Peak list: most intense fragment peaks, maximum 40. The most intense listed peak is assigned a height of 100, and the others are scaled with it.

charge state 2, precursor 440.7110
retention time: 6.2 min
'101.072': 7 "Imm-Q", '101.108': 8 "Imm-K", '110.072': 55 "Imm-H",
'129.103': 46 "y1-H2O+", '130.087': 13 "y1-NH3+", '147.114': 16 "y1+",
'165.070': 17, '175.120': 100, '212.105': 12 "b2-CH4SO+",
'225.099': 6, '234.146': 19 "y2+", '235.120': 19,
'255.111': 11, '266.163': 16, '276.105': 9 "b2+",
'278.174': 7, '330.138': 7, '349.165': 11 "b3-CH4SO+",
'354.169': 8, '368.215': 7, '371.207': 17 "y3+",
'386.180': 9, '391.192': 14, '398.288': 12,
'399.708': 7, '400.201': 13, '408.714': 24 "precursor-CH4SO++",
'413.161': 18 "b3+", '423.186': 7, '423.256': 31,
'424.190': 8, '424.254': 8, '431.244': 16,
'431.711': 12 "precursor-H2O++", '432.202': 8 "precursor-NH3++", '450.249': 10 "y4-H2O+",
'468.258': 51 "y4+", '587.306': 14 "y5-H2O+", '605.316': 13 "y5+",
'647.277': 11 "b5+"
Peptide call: M(ox)QHPHSK 0.99
Mods: oxidation on M1
Monoisotopic mass: 879.4021 Da
Explained intensity: 54%
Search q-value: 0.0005
Neutral mass: 879.407 Da
Residues whose order the peaks leave open: M1-Q2

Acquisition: Recorded for this sample: material: cells; genotype: wild type; treatment: electron donor: methanol; dose: 20 mM; medium: sulfate basal medium with cobalt and vitamin B12; time: mid-exponential phase. The protease here was trypsin. Which instrument and fragmentation? Orbitrap Exploris 480 and HCD.